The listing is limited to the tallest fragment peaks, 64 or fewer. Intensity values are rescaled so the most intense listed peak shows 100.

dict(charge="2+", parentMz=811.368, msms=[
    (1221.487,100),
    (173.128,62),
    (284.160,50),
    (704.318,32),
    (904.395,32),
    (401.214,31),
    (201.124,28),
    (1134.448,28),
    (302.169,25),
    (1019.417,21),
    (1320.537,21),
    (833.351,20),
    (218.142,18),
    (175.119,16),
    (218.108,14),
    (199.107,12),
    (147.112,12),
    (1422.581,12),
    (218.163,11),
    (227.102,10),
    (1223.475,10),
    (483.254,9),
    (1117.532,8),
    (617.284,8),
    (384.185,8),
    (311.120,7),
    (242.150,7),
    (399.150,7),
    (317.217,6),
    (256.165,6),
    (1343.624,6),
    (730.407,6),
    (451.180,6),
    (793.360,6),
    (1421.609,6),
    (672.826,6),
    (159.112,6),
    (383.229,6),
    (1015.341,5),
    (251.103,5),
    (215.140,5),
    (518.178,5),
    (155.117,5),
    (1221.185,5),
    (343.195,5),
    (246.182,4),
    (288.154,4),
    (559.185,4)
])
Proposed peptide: SLTVSDDAESSEPER
Estimated confidence: high, 90%
Modifications: none
Molecular formula: C64H104N18O31
Matched intensity: 72%
From protein: Biorientation of chromosomes in cell division protein 1-like 1 (BOD1L1, Q8NFC6)
Protein positions: 2954-2968
Neutral mass: 1620.721 Da
Residues whose order the peaks leave open: S1-L2, S11-E12, P13-E14
Fragment matches:
* 173.13 = a2
* 175.12 = y1
* 199.11 = int EP-CO
* 201.12 = b2
* 227.10 = int EP
* 284.16 = b3-H2O
* 288.15 = int TVS
* 302.17 = b3
* 383.23 = b4-H2O
* 384.19 = y3-NH3
* 401.21 = y3
* 617.28 = y5
* 704.32 = y6
* 833.35 = y7
* 904.40 = y8
* 1019.42 = y9
* 1134.45 = y10
* 1221.49 = y11
* 1320.54 = y12
* 1421.61 = y13

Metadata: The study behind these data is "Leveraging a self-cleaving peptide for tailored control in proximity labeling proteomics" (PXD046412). Sample source (organism): Homo sapiens. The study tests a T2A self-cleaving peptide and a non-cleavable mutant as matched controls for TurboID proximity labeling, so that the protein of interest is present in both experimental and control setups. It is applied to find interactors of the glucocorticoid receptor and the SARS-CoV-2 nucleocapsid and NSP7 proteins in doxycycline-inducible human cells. Experimental condition: material: cells; extract: streptavidin pull-down of biotinylated proteins. Digested with trypsin. Spectra were acquired on Q Exactive HF. These are deconvoluted peaks, so an ion of higher charge, the precursor included, can appear at its 1+ m/z.